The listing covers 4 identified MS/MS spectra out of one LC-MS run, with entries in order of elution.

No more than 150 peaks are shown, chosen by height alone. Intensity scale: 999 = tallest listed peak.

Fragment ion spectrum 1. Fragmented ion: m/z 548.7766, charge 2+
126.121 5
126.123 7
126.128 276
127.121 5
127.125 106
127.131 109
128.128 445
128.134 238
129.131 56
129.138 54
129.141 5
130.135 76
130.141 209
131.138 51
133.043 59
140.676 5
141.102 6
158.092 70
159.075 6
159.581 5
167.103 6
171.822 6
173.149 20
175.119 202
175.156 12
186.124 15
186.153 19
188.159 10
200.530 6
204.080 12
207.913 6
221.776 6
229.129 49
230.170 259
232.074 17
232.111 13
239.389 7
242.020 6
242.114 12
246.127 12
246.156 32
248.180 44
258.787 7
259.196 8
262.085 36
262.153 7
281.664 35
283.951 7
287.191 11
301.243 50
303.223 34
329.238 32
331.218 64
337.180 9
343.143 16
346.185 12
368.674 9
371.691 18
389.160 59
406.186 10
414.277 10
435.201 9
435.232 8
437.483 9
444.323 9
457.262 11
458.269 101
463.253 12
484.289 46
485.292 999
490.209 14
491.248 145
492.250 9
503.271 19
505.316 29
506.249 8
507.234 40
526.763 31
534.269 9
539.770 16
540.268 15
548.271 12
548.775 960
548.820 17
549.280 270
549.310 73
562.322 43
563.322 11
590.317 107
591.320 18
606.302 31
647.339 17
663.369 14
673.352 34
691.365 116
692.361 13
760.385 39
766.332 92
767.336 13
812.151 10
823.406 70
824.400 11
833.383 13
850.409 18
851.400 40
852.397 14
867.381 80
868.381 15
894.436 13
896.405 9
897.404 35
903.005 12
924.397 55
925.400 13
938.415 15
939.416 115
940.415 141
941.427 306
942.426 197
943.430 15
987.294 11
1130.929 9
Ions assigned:
* 175.119 = y1 +R
* 246.156 = y2 +A
* 406.186 = y3 +C[Carbamidomethyl]
* 507.234 = y4 +T
* 606.302 = y5 +V
* 766.332 = y6 +C[Carbamidomethyl]
* 331.218 = b1 +[TMT6plex]-T
* 491.248 = b2 +C[Carbamidomethyl]
* 590.317 = b3 +V
* 691.365 = b4 +T
* 851.400 = b5 +C[Carbamidomethyl]
* 158.092 = y1-NH3
* 229.129 = y2-NH3
* 389.160 = y3-NH3
* 490.209 = y4-NH3
* 673.352 = b4-H2O
* 833.383 = b5-H2O
* 303.223 = a1
* 463.253 = a2
* 562.322 = a3
* 663.369 = a4
* 823.406 = a5
* 539.770 = precursor-H2O++
* 548.775 = precursor++
* 133.043 = immonium C(cam)
* 230.170 = cleaved tag
* 126.121 = tag reporter
* 126.123 = tag reporter
* 126.128 = tag reporter
* 127.121 = tag reporter
* 127.125 = tag reporter
* 127.131 = tag reporter
* 128.128 = tag reporter
* 128.134 = tag reporter
* 129.131 = tag reporter
* 129.138 = tag reporter
* 129.141 = tag reporter
* 130.135 = tag reporter
* 130.141 = tag reporter
* 131.138 = tag reporter
* 492.250 = b2 isotope
* 540.268 = precursor-H2O++ isotope
* 549.280 = precursor++ isotope
* 563.322 = a3 isotope
* 591.320 = b3 isotope
* 767.336 = y6 isotope
* 852.397 = b5 isotope
Best match: [TMT6plex]-TC[Carbamidomethyl]VTC[Carbamidomethyl]AR
Reliability: almost certain, 99%
Calculated monoisotopic mass: 1095.5368 Da
Share of listed intensity explained: 60%
Backbone bonds with an ion: 6 of 6
Species: Homo sapiens
Order not shown by the fragments: none

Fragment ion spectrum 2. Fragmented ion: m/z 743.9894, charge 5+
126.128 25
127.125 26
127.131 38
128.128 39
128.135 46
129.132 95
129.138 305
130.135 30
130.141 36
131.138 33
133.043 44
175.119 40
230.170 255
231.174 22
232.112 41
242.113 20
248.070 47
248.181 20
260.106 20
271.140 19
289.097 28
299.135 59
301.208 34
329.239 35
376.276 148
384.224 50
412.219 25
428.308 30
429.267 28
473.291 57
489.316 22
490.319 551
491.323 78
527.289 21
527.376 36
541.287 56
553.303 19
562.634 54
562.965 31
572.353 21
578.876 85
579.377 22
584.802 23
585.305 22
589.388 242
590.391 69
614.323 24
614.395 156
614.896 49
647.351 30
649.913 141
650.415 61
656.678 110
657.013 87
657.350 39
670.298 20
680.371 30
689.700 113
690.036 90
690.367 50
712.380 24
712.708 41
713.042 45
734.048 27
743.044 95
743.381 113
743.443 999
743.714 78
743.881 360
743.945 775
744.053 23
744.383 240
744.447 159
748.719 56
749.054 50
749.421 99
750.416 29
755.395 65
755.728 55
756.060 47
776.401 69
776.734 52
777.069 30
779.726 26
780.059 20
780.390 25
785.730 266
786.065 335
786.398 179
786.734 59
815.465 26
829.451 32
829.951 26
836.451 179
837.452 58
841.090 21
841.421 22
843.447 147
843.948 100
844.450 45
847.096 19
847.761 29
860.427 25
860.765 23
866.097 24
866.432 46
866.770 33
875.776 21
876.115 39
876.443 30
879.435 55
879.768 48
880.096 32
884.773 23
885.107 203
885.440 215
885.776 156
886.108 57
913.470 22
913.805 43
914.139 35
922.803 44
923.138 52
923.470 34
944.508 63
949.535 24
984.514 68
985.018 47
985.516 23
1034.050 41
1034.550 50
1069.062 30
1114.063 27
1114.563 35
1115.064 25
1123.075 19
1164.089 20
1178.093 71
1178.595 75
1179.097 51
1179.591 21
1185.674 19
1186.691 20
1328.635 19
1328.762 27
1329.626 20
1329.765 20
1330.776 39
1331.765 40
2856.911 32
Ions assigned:
* 376.276 = y1 +K[TMT6plex]
* 490.319 = y2 +N
* 589.388 = y3 +V
* 749.421 = y4 +C[Carbamidomethyl]
* 836.451 = y5 +S
* 949.535 = y6 +L
* 329.239 = b1 +[TMT6plex]-V
* 428.308 = b2 +V
* 527.376 = b3 +V
* 815.465 = b5 +C[Carbamidomethyl]Q
* 944.508 = b6 +E
* 541.287 = b7++ +H
* 584.802 = b8++ +S
* 1328.635 = b9 +C[Carbamidomethyl]
* 843.447 = b10++ +K[TMT6plex]
* 562.634 = b10+++
* 984.514 = b13++ +PGQ
* 656.678 = b13+++
* 1034.050 = b14++ +V
* 689.700 = b14+++
* 1114.063 = b15++ +C[Carbamidomethyl]
* 1178.093 = b16++ +Q
* 785.730 = b16+++
* 847.096 = b18+++ +PS
* 866.097 = b19+++ +G
* 885.107 = b20+++ +G
* 922.803 = b21+++ +I
* 473.291 = y2-NH3
* 232.112 = internal VC[Carbamidomethyl]-CO
* 242.113 = internal PSG
* 248.070 = internal SC[Carbamidomethyl]
* 260.106 = internal VC[Carbamidomethyl]
* 289.097 = internal C[Carbamidomethyl]Q
* 299.135 = internal PSGG
* 412.219 = internal PSGGI
* 670.298 = internal PGQVC[Carbamidomethyl]Q
* 133.043 = immonium C(cam)
* 230.170 = cleaved tag
* 126.128 = tag reporter
* 127.125 = tag reporter
* 127.131 = tag reporter
* 128.128 = tag reporter
* 128.135 = tag reporter
* 129.132 = tag reporter
* 129.138 = tag reporter
* 130.135 = tag reporter
* 130.141 = tag reporter
* 131.138 = tag reporter
* 231.174 = cleaved tag isotope
* 491.323 = y2 isotope
* 562.965 = b10+++ isotope
* 585.305 = b8++ isotope
* 590.391 = y3 isotope
* 657.013 = b13+++ isotope
* 657.350 = b13+++ 2nd isotope
* 690.036 = b14+++ isotope
* 690.367 = b14+++ 2nd isotope
* 786.065 = b16+++ isotope
* 786.398 = b16+++ 2nd isotope
* 786.734 = b16+++ 3rd isotope
* 837.452 = y5 isotope
* 843.948 = b10++ isotope
* 844.450 = b10++ 2nd isotope
* 866.432 = b19+++ isotope
* 866.770 = b19+++ 2nd isotope
* 885.440 = b20+++ isotope
* 885.776 = b20+++ 2nd isotope
* 886.108 = b20+++ 3rd isotope
* 923.138 = b21+++ isotope
* 923.470 = b21+++ 2nd isotope
* 985.018 = b13++ isotope
* 985.516 = b13++ 2nd isotope
* 1034.550 = b14++ isotope
* 1114.563 = b15++ isotope
* 1115.064 = b15++ 2nd isotope
* 1178.595 = b16++ isotope
* 1179.097 = b16++ 2nd isotope
* 1179.591 = b16++ 3rd isotope
Best match: [TMT6plex]-VVVC[Carbamidomethyl]QEHSC[Carbamidomethyl]K[TMT6plex]PGQVC[Carbamidomethyl]QPSGGILSC[Carbamidomethyl]VNK[TMT6plex] picked at isotope +1
Reliability: almost certain, 99%
Calculated monoisotopic mass: 3713.9082 Da
Share of listed intensity explained: 54%
Backbone bonds with an ion: 22 of 26
Species: Homo sapiens
Order not shown by the fragments: C4-Q5, P11-Q13, P17-S18

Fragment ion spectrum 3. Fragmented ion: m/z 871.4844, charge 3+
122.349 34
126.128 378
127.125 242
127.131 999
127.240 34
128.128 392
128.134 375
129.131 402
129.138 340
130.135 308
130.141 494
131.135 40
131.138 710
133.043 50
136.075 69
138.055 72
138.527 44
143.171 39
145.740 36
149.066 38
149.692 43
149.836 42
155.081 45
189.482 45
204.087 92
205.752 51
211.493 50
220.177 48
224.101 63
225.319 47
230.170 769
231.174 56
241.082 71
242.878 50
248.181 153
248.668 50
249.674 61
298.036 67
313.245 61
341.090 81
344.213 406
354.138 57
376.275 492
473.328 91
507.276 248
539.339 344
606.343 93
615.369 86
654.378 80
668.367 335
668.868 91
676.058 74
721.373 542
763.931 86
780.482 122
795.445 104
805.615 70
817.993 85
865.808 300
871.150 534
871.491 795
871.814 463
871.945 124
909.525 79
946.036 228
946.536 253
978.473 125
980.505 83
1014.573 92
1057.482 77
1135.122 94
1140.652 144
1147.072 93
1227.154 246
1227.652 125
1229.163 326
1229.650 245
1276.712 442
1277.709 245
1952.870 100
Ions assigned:
* 376.275 = y1 +K[TMT6plex]
* 539.339 = y2 +Y
* 780.482 = y4 +QL
* 909.525 = y5 +E
* 1276.712 = y9
* 946.036 = y13++
* 344.213 = b1 +[TMT6plex]-N
* 507.276 = b2 +Y
* 606.343 = b3 +V
* 721.373 = b4 +D
* 978.473 = b7 +GAE
* 668.367 = b8++ +K[TMT6plex]
* 980.505 = b14++
* 871.150 = precursor+++
* 155.081 = internal PG
* 615.369 = internal GAEK[TMT6plex]
* 136.075 = immonium Y
* 230.170 = cleaved tag
* 126.128 = tag reporter
* 127.125 = tag reporter
* 127.131 = tag reporter
* 128.128 = tag reporter
* 128.134 = tag reporter
* 129.131 = tag reporter
* 129.138 = tag reporter
* 130.135 = tag reporter
* 130.141 = tag reporter
* 131.135 = tag reporter
* 131.138 = tag reporter
* 231.174 = cleaved tag isotope
* 668.868 = b8++ isotope
* 871.491 = precursor+++ isotope
* 946.536 = y13++ isotope
* 1277.709 = y9 isotope
Best match: [TMT6plex]-NYVDGAEK[TMT6plex]PGVNEQLYK[TMT6plex] picked at isotope +1
Reliability: almost certain, 99%
Calculated monoisotopic mass: 2610.4262 Da
Share of listed intensity explained: 71%
Backbone bonds with an ion: 11 of 16
Species: Homo sapiens
Order not shown by the fragments: G5-E7, P9-N12

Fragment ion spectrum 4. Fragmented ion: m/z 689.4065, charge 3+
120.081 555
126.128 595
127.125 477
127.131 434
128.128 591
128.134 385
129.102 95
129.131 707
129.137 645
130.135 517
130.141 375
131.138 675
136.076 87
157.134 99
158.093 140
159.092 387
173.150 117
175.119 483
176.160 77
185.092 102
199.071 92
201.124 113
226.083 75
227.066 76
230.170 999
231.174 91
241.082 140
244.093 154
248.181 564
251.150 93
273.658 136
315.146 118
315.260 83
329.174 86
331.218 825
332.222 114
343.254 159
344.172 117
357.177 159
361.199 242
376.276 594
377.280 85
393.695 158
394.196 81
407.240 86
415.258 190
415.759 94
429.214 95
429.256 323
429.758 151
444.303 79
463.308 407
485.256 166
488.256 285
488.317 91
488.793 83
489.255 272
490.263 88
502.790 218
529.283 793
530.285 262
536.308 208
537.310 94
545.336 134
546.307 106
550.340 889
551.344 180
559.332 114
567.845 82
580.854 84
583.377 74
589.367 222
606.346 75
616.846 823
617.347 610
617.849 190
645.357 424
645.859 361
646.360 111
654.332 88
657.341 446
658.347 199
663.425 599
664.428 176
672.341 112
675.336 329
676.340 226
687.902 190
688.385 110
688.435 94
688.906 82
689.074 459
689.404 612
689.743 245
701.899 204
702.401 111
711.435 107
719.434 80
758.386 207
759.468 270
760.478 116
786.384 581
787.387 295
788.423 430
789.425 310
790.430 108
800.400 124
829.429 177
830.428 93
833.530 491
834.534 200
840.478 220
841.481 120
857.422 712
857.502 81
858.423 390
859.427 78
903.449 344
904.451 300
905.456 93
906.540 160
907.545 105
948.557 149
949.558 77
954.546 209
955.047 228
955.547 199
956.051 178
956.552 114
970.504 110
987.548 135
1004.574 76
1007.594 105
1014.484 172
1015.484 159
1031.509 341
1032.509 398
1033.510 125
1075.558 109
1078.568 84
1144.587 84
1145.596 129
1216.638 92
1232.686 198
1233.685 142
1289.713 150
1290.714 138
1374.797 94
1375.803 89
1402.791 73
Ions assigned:
* 376.276 = y1 +K[TMT6plex]
* 463.308 = y2 +S
* 550.340 = y3 +S
* 663.425 = y4 +L
* 833.530 = y6 +GI
* 948.557 = y7 +D
* 343.254 = b1 +[TMT6plex]-I
* 444.303 = b2 +T
* 857.502 = b5 +RQE
* 429.256 = b5++
* 1004.574 = b6 +F
* 502.790 = b6++
* 559.332 = b7++ +I
* 1232.686 = b8 +D
* 616.846 = b8++
* 1289.713 = b9 +G
* 645.357 = b9++
* 1402.791 = b10 +I
* 701.899 = b10++
* 583.377 = b3-NH3
* 711.435 = b4-NH3
* 840.478 = b5-NH3
* 987.548 = b6-NH3
* 315.260 = a1
* 1374.797 = a10
* 689.074 = precursor+++
* 120.081 = immonium F
* 230.170 = cleaved tag
* 126.128 = tag reporter
* 127.125 = tag reporter
* 127.131 = tag reporter
* 128.128 = tag reporter
* 128.134 = tag reporter
* 129.131 = tag reporter
* 129.137 = tag reporter
* 130.135 = tag reporter
* 130.141 = tag reporter
* 131.138 = tag reporter
* 231.174 = cleaved tag isotope
* 377.280 = y1 isotope
* 429.758 = b5++ isotope
* 551.344 = y3 isotope
* 617.347 = b8++ isotope
* 617.849 = b8++ 2nd isotope
* 645.859 = b9++ isotope
* 646.360 = b9++ 2nd isotope
* 664.428 = y4 isotope
* 689.404 = precursor+++ isotope
* 689.743 = precursor+++ 2nd isotope
* 702.401 = b10++ isotope
* 834.534 = y6 isotope
* 841.481 = b5-NH3 isotope
* 949.558 = y7 isotope
* 1233.685 = b8 isotope
* 1290.714 = b9 isotope
* 1375.803 = a10 isotope
Best match: [TMT6plex]-ITRQEFIDGILSSK[TMT6plex] picked at isotope +1
Reliability: almost certain, 99%
Calculated monoisotopic mass: 2064.1985 Da
Share of listed intensity explained: 50%
Backbone bonds with an ion: 11 of 13
Species: Homo sapiens
Order not shown by the fragments: R3-E5

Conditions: The sample was taken from Homo sapiens. Recorded for this sample: material: lung tissue; clinical group: never-smoker lung adenocarcinoma without EGFR or ALK alteration; extract: tryptic peptides, high-pH reversed-phase fraction, global proteome; fraction: 10. Protease: trypsin. How were the spectra acquired? On Q Exactive, using HCD.